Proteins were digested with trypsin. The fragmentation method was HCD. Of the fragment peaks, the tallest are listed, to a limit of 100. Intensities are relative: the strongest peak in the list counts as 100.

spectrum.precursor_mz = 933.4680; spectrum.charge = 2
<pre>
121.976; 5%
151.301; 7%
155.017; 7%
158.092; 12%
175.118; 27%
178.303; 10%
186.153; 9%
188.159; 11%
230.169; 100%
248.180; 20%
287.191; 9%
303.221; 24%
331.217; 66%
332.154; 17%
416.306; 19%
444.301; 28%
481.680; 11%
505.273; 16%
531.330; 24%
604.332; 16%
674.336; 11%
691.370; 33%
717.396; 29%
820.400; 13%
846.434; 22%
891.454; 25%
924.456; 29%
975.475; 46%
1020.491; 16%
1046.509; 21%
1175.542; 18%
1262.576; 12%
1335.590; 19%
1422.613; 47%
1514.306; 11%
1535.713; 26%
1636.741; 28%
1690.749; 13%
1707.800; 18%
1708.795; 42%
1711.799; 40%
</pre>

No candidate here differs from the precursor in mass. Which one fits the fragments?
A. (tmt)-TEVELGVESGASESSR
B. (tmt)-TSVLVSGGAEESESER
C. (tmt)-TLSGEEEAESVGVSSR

C, namely (tmt)-TLSGEEEAESVGVSSR. Series b and y, matched ions: 3 for A, 3 for B and 19 for C.

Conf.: firm, 99%
Peak labels:
ion	m/z
y1 +R	175.12
y5	505.27
y6 +V	604.33
y7 +S	691.37
y8 +E	820.40
y9 +A	891.45
y10 +E	1020.49
y13 +GEE	1335.59
y14 +S	1422.61
y15 +L	1535.71
b1 +(tmt)-T	331.22
b2 +L	444.30
b3 +S	531.33
b5 +GE	717.40
b6 +E	846.43
b7 +E	975.48
b8 +A	1046.51
b9 +E	1175.54
b10 +S	1262.58
y1-NH3	158.09
y3-NH3	332.15
y7-NH3	674.34
a1	303.22
a2	416.31
prec-H2O^2	924.46
tag ion	230.17